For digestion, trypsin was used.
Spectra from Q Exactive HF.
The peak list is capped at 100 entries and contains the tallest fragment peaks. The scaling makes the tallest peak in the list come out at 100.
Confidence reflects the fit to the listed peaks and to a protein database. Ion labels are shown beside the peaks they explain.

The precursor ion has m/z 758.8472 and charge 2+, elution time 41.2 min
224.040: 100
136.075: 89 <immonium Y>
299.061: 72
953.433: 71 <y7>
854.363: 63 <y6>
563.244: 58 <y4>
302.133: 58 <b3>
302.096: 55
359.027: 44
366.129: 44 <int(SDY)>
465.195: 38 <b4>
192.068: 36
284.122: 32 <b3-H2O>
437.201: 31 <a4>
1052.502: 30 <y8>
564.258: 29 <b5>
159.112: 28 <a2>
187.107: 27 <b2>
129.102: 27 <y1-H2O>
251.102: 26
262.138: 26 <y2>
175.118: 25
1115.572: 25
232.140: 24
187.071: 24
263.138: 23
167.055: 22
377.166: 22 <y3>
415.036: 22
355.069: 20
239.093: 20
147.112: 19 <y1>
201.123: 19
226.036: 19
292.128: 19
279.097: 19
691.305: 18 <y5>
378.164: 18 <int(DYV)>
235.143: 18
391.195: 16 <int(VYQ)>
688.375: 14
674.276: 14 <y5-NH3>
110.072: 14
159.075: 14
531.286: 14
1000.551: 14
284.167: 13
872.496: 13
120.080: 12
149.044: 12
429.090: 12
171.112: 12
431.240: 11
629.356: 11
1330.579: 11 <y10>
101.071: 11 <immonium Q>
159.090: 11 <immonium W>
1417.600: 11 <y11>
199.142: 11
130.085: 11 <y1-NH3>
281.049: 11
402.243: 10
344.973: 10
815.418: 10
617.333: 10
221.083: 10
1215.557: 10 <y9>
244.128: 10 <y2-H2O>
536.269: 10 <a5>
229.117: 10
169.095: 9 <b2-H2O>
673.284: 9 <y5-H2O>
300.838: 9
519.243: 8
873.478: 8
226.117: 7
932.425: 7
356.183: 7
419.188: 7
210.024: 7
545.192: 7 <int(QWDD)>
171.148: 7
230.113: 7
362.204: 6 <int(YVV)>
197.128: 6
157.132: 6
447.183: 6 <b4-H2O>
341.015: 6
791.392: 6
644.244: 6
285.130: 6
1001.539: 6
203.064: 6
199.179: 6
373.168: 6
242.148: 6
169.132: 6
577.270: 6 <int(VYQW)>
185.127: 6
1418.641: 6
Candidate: VSDYVVYQWDDK - good
Mods: none; Monoisotopic mass: 1515.6882 Da; Share of listed intensity explained: 46%; Cleavages seen: 11 of 11; Neutral mass: 1515.680 Da
Looks chimeric with: DADVDGALAASVFHK, charge 2, m/z 758.37; its peaks: b2 187.071, b3 302.096, y3 431.240, y5 617.333, b7 644.244, y6 688.375, y8 872.496, y10 1000.551, y11 1115.572